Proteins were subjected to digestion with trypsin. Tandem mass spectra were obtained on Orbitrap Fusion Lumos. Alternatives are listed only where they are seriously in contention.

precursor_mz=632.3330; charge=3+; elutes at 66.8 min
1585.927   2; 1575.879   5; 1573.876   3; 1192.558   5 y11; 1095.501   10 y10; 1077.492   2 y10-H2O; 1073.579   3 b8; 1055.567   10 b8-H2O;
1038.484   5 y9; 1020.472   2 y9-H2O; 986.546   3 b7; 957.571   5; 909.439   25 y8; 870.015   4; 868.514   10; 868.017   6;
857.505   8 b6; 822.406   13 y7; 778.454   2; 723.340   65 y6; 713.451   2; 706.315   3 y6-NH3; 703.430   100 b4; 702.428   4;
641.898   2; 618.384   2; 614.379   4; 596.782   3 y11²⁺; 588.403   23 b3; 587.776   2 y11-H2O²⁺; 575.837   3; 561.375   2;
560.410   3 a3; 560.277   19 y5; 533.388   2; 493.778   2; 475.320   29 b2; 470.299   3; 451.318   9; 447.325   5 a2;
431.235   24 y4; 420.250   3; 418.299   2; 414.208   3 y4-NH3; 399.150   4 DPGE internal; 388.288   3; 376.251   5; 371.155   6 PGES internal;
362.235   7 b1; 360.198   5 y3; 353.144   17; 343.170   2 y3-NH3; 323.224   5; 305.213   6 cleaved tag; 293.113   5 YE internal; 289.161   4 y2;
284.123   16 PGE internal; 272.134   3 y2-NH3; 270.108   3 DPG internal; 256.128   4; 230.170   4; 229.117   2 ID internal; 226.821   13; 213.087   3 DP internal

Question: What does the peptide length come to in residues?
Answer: It has 15 residues.

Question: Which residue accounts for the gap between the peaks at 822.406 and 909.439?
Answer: A gap of 87.033 fits serine (S), residue mass 87.032.

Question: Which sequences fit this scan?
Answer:
#1 (+304.21)-GLIDPGESVYEAANR, 99%

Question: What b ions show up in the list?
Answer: b1, b2, b3, b4, b6, b7 and b8.

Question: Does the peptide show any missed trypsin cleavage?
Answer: No.

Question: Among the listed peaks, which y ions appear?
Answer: y2, y3, y4, y5, y6, y7, y8, y9, y10 and y11.

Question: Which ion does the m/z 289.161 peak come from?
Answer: That's y2 at m/z 289.161, in other words the last 2 residues (NR), charge 1+.